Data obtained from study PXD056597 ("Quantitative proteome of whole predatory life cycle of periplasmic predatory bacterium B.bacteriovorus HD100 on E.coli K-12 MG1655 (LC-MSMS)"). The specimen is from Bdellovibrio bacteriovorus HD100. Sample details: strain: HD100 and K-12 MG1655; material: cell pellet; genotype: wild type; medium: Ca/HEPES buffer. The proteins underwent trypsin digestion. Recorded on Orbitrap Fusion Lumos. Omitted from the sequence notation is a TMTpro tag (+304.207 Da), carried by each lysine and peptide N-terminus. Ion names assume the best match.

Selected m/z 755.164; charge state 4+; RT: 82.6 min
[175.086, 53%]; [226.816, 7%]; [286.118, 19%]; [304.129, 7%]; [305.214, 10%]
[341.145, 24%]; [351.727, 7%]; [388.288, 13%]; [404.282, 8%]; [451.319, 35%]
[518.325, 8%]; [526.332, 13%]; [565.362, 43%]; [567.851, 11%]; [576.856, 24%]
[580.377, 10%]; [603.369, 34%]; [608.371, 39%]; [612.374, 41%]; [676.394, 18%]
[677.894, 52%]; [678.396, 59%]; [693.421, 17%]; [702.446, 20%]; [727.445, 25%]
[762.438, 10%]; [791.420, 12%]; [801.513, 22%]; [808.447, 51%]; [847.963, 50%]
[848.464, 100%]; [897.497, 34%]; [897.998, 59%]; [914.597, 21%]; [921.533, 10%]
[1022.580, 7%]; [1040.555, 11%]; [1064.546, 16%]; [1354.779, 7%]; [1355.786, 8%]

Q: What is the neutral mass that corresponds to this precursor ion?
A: 3016.627 Da, i.e. (m/z − 1.00728) × 4.

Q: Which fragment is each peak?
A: b15++ isotope 848.464, b16++ isotope 897.998, b11++ isotope 678.396, b11++ 677.894, y4+ 808.447, b15++ 847.963, y2+ 565.362, b10++ 612.374, y1+ 451.319, b10-H2O++ 603.369, b16++ 897.497, b9++ 576.856, internal PAGD 341.145, b6+ 801.513, b7+ 914.597, b5+ 702.446, internal W[Oxidation]T-H2O 286.118, y3-NH3+ 676.394, y3+ 693.421, b8++ 526.332, y4-NH3+ 791.420, b9-H2O++ 567.851, cleaved tag 305.214, y5+ 921.533, b3+ 518.325, b11+ isotope 1355.786, b11+ 1354.779, internal W[Oxidation]T 304.129, y6+ 1022.580

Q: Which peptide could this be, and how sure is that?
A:
- AAAIAVIHTAMPAGDVW[Oxidation]TIDQNK (almost certain)

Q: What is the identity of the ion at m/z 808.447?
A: What appears at m/z 808.447 is y4+, namely the last 4 residues (DQNK), charge 1+.

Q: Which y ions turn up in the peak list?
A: y1, y2, y3, y4, y5 and y6.

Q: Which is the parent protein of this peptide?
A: Fimbrial protein pilA (pilA, Q6MNG6), residues 158 to 180.

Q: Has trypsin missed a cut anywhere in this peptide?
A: No missed cleavages.